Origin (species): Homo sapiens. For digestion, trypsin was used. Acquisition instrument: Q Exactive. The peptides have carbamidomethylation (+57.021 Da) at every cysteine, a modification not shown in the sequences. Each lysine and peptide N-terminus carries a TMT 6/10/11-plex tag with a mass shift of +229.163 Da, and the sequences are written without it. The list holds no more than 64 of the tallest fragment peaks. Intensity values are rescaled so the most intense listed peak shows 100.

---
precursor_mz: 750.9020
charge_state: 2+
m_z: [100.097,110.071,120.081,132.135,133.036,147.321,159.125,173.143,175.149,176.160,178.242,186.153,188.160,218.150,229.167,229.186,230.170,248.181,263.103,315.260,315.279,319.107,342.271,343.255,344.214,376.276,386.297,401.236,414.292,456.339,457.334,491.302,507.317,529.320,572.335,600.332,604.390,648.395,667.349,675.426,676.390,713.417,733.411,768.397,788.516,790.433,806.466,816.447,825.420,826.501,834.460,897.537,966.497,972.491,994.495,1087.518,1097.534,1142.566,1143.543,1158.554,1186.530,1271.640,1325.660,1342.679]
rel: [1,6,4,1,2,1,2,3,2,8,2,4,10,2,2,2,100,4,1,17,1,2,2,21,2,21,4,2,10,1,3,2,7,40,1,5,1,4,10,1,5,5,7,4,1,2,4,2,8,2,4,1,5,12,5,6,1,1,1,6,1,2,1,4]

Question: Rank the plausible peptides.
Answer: LADFGTCMK [0.99]

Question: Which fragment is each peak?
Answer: 120.081 imm(F), 230.170 whole tag, 263.103 internal DF, 315.260 a1+, 319.107 internal GTC, 343.255 b1+, 376.276 y1+, 386.297 a2+, 414.292 b2+, 507.317 y2+, 529.320 b3+, 648.395 a4+, 667.349 y3+, 676.390 b4+, 733.411 b5+, 768.397 y4+, 806.466 a6+, 816.447 b6-H2O+, 825.420 y5+, 834.460 b6+, 966.497 a7+, 972.491 y6+, 994.495 b7+, 1087.518 y7+, 1158.554 y8+

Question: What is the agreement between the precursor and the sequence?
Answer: Theoretical m/z 750.9014; mass error +0.8 ppm.

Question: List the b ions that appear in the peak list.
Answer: b1, b2, b3, b4, b5, b6 and b7.

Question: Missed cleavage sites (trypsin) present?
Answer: No, none.

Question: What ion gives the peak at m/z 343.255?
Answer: Peak at m/z 343.255, assigned b1+: the first residue (L), charge 1+.